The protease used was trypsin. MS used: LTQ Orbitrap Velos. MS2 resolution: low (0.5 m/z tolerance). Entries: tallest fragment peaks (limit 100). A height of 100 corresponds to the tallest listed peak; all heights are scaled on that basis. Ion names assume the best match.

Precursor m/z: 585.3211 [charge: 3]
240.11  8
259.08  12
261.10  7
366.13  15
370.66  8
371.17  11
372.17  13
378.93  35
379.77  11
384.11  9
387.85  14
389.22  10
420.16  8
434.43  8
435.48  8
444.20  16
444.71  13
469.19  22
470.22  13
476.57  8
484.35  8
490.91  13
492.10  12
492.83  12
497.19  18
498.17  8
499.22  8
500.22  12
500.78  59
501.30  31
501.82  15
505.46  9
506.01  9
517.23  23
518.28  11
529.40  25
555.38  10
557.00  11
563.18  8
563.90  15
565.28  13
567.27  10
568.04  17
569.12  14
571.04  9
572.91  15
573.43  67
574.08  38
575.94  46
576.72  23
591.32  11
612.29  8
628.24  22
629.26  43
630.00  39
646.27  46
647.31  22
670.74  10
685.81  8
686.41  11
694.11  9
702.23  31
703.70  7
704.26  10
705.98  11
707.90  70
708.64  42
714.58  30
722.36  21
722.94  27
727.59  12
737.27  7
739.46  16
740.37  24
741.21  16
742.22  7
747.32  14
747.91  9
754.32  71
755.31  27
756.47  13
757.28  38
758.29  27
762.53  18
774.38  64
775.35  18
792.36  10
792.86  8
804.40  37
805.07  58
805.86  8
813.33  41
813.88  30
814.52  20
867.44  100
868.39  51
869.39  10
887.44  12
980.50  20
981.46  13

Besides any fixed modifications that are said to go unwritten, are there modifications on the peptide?
Yes, it is modified: cyclisation to pyroglutamate on the N-terminus.

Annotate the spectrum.
867.44: b9, 754.32: b8, 774.38: y6, 500.78: y8²⁺, 868.39: b9 M+1, 646.27: y5, 629.26: y10²⁺, 804.40: b15²⁺, 714.58: y12²⁺, 755.31: b8 M+1, 517.23: y4, 647.31: y5 M+1, 980.50: b10, 497.19: b6, 775.35: y6 M+1, 366.13: b5-H2O, 747.32: b14²⁺, 490.91: b10²⁺, 981.46: b10 M+1, 565.28: y9²⁺, 887.44: y7, 389.22: y3, 384.11: b5, 685.81: y11²⁺, 420.16: y10³⁺, 434.43: b9²⁺, 240.11: b3, 498.17: b6 M+1, 261.10: y2, 737.27: b8-NH3

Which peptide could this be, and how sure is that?
[Gln->pyro-Glu]-QGASGIKEIIQEKQNK [confident, 99%]

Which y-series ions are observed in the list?
y2, y3, y4, y5, y6, y7, y8, y9, y10, y11 and y12.